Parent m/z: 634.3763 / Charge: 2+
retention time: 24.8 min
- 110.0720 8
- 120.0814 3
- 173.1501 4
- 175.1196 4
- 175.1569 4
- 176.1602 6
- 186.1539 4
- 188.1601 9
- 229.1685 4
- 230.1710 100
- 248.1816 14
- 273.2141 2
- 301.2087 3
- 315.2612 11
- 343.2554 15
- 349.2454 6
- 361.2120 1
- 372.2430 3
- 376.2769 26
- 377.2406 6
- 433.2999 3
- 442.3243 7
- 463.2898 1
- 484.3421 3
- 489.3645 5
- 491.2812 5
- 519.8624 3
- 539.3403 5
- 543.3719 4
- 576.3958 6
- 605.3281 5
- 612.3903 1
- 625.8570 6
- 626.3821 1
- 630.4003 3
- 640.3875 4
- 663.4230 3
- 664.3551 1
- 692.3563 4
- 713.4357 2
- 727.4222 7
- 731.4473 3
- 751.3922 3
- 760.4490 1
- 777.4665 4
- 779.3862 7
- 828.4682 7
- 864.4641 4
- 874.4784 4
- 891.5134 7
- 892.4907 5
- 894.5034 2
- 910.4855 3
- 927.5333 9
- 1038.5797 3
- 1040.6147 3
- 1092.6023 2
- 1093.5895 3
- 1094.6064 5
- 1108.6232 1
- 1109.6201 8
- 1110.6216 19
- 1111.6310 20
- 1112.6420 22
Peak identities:
- 376.2769: y1
- 489.3645: y2
- 576.3958: y3
- 663.4230: y4
- 777.4665: y5
- 891.5134: y6
- 377.2406: b1
- 491.2812: b2
- 605.3281: b3
- 692.3563: b4
- 779.3862: b5
- 760.4490: y5-NH3
- 874.4784: b6-H2O
- 349.2454: a1
- 463.2898: a2
- 751.3922: a5
- 625.8570: prec-NH3²⁺
- 120.0814: immonium F
- 230.1710: tag ion
Putative peptide: (+229.16)-FNNSSLK(+229.16)
P(correct): 99%
Modifications: a TMT 6/10/11-plex tag on the N-terminus and a TMT 6/10/11-plex tag on K7; Calculated monoisotopic mass: 1266.7338 Da; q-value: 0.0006; From protein: Protein Hook homolog 3 (HOOK3, Q86VS8); Measured neutral mass: 1266.738 Da; Order taken from the database: none

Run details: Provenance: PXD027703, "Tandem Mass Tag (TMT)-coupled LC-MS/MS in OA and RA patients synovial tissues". Source organism: Homo sapiens. Protease for the digest: trypsin. The fragmentation method was HCD, and the measurements were made on Q Exactive.